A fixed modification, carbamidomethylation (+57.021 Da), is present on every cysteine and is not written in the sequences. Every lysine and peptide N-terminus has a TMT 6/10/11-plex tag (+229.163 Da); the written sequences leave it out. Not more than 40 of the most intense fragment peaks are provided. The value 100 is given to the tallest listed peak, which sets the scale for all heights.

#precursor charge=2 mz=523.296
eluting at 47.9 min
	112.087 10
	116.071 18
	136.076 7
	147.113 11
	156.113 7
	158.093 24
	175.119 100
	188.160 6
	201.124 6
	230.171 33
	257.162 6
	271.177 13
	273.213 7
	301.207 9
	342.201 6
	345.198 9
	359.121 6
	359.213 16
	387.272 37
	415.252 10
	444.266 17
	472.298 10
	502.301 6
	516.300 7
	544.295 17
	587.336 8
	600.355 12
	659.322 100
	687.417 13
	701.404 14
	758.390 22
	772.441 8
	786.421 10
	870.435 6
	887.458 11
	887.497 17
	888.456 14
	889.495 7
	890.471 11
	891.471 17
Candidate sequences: {"ANEDVLR": "98%"}
Modifications: only the fixed ones | Theoretical neutral mass: 1044.5767 Da | Bonds covered: 6 of 6 | Taxon: Drosophila melanogaster | Precursor neutral mass: 1044.577 Da | Order taken from the database: none
Fragment matches: 112.087 immonium R-NH3 | 158.093 y1-NH3+ | 175.119 y1+ | 230.171 whole tag | 271.177 y2-NH3+ | 273.213 a1+ | 301.207 b1+ | 359.121 internal NED | 387.272 y3+ | 415.252 b2+ | 502.301 y4+ | 516.300 a3+ | 544.295 b3+ | 659.322 b4+ | 758.390 b5+

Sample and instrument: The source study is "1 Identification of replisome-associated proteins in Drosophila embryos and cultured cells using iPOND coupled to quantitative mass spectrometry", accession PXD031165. Sample source (organism): Drosophila melanogaster. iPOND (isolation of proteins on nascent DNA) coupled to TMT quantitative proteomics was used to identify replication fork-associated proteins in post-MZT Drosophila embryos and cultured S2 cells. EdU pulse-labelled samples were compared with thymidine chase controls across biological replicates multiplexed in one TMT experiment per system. Experimental condition: extract: iPOND streptavidin pull-down of EdU-labelled nascent chromatin; multiplexed conditions: EdU pulse and thymidine chase replicates. Digestion enzyme: trypsin. The technique used to fragment the peptides was HCD.